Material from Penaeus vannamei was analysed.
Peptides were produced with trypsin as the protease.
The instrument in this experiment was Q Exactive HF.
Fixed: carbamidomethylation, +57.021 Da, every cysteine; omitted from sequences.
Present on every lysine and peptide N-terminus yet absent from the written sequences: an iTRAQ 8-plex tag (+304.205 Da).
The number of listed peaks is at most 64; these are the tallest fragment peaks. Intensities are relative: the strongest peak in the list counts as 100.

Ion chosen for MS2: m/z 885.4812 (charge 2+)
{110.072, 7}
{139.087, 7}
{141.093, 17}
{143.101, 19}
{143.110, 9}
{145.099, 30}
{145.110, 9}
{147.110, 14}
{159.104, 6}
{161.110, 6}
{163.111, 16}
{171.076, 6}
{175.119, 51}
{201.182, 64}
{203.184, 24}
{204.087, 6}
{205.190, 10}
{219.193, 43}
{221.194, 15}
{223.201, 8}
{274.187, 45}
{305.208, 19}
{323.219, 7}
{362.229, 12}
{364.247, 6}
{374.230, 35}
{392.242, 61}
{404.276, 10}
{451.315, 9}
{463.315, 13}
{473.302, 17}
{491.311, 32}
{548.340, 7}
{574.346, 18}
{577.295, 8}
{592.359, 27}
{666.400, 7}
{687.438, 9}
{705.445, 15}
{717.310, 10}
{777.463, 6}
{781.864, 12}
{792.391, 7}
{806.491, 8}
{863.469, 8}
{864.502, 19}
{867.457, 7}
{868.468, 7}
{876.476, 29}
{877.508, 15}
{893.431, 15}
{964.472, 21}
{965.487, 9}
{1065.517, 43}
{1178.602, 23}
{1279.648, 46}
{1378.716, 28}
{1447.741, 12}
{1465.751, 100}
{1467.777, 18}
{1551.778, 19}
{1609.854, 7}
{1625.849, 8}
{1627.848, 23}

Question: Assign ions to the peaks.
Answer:
y1 175.119
y2 274.187
a1 364.247
b1 392.242
a2 463.315
b2-H2O 473.302
b2 491.311
b3-H2O 574.346
y5 577.295
b3 592.359
b4-H2O 687.438
b4 705.445
y7 792.391
b5 806.491
precursor-H2O++ 876.476
y8 893.431
y9 964.472
y10 1065.517
y11 1178.602
y12 1279.648
y13 1378.716

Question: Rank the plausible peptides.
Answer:
  SVTITATNTSSEVR 0.99

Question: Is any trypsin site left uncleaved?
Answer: No missed sites.

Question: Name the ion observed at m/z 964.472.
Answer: The ion y9 gives the peak at m/z 964.472; it corresponds to the last 9 residues (ATNTSSEVR), charge 1+.

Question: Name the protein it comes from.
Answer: protein-glutamine gamma-glutamyltransferase (A8QL63), residues 563 to 576.